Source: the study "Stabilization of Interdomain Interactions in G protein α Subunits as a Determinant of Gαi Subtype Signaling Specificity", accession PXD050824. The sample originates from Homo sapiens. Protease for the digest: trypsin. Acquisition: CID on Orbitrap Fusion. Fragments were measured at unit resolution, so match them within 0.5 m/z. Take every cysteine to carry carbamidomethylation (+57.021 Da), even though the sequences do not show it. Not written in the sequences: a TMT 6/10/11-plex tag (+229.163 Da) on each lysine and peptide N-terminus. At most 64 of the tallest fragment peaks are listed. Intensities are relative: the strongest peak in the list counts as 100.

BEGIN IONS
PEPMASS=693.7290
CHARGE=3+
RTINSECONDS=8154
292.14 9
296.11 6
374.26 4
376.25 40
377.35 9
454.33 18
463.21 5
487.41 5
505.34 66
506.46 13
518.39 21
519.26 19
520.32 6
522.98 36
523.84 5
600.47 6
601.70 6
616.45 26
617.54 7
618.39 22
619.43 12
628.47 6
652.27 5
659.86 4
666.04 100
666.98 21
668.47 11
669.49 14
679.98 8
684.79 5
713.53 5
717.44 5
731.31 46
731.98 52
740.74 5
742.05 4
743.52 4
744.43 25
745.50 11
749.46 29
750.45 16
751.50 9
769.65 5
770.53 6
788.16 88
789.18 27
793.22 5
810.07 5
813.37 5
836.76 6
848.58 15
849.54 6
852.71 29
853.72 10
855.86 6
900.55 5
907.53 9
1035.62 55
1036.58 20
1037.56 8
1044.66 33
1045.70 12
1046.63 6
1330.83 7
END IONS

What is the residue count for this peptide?
The peptide is 14 residues long.

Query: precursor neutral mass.
A neutral mass of 2078.165 Da follows from (m/z − 1.00728) × 3.

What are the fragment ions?
y1 +K (376.25) | y2 +E (505.34) | y3 +L (618.39) | y4 +M (749.46) | y5 +V (848.58) | y7 +PV (1044.66) | y7²⁺ (522.98) | y9²⁺ +YQ (668.47) | b5 (744.43) | b6 +Y (907.53) | b6²⁺ (454.33) | b7 +Q (1035.62) | b7²⁺ (518.39) | b10 +PVV (1330.83) | b10²⁺ (666.04) | b11²⁺ +M (731.31) | b12²⁺ +L (788.16) | b13²⁺ +E (852.71) | y2-H2O (487.41) | y3-H2O (600.47) | b4 or b9²⁺ (616.45) | y1 M+1 (377.35) | y2 M+1 (506.46) | y3 M+1 (619.43) | b5 M+1 (745.50) | y4 M+1 (750.45) | y5 M+1 (849.54) | b7 M+1 (1036.58) | y7 M+1 (1045.70)

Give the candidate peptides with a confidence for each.
AAFPQYQPVVMLEK 99%